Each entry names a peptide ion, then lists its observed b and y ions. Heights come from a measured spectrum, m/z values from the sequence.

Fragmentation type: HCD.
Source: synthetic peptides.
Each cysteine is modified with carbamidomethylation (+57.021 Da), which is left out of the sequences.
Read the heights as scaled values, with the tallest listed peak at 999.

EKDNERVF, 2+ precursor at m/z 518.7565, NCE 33
166.086 140 y1
265.155 30 y2
373.172 30 b3
386.683 20 b6++
421.256 140 y3
436.217 70 b7++
454.235 190 y7++
550.298 130 y4
664.341 350 y5
772.358 20 b6
779.368 999 y6
907.463 20 y7

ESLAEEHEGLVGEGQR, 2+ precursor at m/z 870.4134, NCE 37
175.119 240 y1
217.082 230 b2
303.178 30 y2
330.166 170 b3
360.199 430 y3
401.203 100 b4
489.242 50 y4
530.246 50 b5
541.273 170 y10++
546.263 549 y5
548.251 50 b10++
605.794 30 y11++
645.331 320 y6
659.288 30 b6
670.315 30 y12++
705.834 50 y13++
758.416 150 y7
796.347 80 b7
815.437 999 y8
925.390 70 b8
944.480 739 y9
982.411 80 b9
1081.538 480 y10
1095.495 30 b10
1194.564 30 b11
1210.581 240 y11
1339.624 180 y12
1410.661 160 y13

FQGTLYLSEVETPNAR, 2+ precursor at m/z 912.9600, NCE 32
175.119 110 y1
246.156 30 y2
276.134 370 b2
333.156 110 b3
434.203 100 b4
457.252 330 y4
547.287 40 b5
558.299 360 y5
687.342 200 y6
786.410 280 y7
915.453 250 y8
1002.485 999 y9
1115.569 739 y10
1278.632 729 y11
1391.717 310 y12
1492.764 50 y13
1549.786 310 y14

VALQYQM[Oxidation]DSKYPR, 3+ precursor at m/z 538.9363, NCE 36
171.113 979 b2
175.119 340 y1
272.172 999 y2
284.197 90 b3
325.685 110 y5++
435.235 689 y3
456.716 220 y7++
520.745 190 y8++
563.330 210 y4
575.319 40 b5
602.277 719 y9++
650.362 839 y5
666.306 200 y10++
722.848 130 y11++
758.367 40 y12++
765.389 639 y6
912.424 460 y7
1040.483 280 y8
1203.546 330 y9

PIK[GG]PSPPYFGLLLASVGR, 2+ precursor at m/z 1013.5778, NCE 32
175.119 20 y1
211.144 50 b2
232.140 10 y2
418.241 20 y4
453.282 420 b3
489.278 40 y5
602.362 20 y6
637.367 40 b5
695.398 270 y13++
715.446 20 y7
885.552 60 y9
908.509 180 y16++
1032.620 40 y10
1195.683 20 y11
1292.736 80 y12
1389.789 320 y13
1476.821 80 y14
1573.874 999 y15

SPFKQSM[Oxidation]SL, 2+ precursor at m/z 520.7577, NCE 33
132.102 430 y1
185.092 739 b2
219.134 729 y2
332.160 220 b3
338.177 40 b6++
366.169 80 y3
411.694 170 b7++
453.201 60 y4
460.255 140 b4
477.242 999 y8++
581.260 150 y5
588.314 220 b5
675.346 180 b6
709.355 649 y6
822.381 180 b7
856.423 949 y7
909.413 120 b8
953.476 90 y8